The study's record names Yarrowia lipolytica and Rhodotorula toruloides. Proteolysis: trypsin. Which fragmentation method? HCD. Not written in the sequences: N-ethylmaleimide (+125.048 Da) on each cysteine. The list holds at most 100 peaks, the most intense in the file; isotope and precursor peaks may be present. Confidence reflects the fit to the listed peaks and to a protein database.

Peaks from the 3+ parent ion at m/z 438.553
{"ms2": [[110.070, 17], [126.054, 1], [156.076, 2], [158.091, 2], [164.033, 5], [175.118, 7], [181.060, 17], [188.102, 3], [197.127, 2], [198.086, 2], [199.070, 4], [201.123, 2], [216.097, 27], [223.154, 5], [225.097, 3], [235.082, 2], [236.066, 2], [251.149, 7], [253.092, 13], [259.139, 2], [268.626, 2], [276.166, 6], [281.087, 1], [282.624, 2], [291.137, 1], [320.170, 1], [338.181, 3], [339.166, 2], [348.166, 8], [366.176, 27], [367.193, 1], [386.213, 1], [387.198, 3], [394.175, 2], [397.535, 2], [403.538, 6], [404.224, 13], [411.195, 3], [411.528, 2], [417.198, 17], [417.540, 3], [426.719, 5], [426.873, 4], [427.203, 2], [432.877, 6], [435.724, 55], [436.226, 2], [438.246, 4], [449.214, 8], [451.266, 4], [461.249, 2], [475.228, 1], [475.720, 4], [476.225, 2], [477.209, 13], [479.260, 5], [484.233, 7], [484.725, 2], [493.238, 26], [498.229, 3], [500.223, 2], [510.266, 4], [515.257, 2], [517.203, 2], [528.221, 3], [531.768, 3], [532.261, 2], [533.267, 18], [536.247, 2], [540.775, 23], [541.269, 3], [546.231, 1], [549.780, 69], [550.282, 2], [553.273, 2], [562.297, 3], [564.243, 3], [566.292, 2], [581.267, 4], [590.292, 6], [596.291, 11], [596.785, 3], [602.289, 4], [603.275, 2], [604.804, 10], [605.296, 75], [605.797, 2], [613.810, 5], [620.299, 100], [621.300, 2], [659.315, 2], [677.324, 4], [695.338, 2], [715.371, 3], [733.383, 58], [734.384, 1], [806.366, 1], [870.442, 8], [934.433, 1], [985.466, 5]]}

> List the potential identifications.
SQLDHLSEQTR
Confidence in the match: 99%
Runners-up: none

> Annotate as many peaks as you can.
y5 at 620.299, y10-NH3++ at 605.296, y9++ at 549.780, y6 at 733.383, y7++ at 435.724, b2 at 216.097, internal LDH at 366.176, y8++ at 493.238, y9-H2O++ at 540.775, y4 at 533.267, imm(H) at 110.070, y3 at 404.224, internal DH at 253.092, y10-H2O++ at 604.804, y7 at 870.442, y8-H2O++ at 484.233, internal HL at 251.149, y1 at 175.118, y2 at 276.166, prec-NH3+++ at 432.877, internal LDHL at 479.260, y8 at 985.466, y7-H2O++ at 426.719, internal HL-CO at 223.154, y10++ at 613.810, b5 at 581.267, y5-H2O at 602.289, b2-NH3 at 199.070, b6-NH3 at 677.324, y3-NH3 at 387.198, internal DH-CO at 225.097, b5-NH3 at 564.243, y6-H2O at 715.371, internal HLS at 338.181, y9-NH3++ at 541.269, a2 at 188.102, y9++ iso1 at 550.282, b2-H2O at 198.086, y5-NH3 at 603.275, y5 iso1 at 621.300, y10-NH3++ iso1 at 605.797, y2-NH3 at 259.139, a5 at 553.273, b6-NH3++ at 339.166, internal LS at 201.123, y4-H2O at 515.257, b5-NH3++ at 282.624, y7++ iso1 at 436.226, y1-NH3 at 158.091, y8-NH3++ at 484.725, y3-H2O at 386.213, y6++ at 367.193, y6 iso1 at 734.384, internal HLS-H2O at 320.170, b5++ at 291.137

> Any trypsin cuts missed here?
No, none.

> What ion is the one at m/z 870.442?
The ion y7 gives the peak at m/z 870.442; it corresponds to the last 7 residues (HLSEQTR), charge 1+.

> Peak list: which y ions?
y1, y2, y3, y4, y5, y6, y7, y8, y9 and y10.

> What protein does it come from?
UTP--glucose-1-phosphate uridylyltransferase (FGENESH: predicted gene_17.195, A0A0K3CVX1, Rhodotorula toruloides), residues 630 to 640; it is shared, with other genes numbering 2.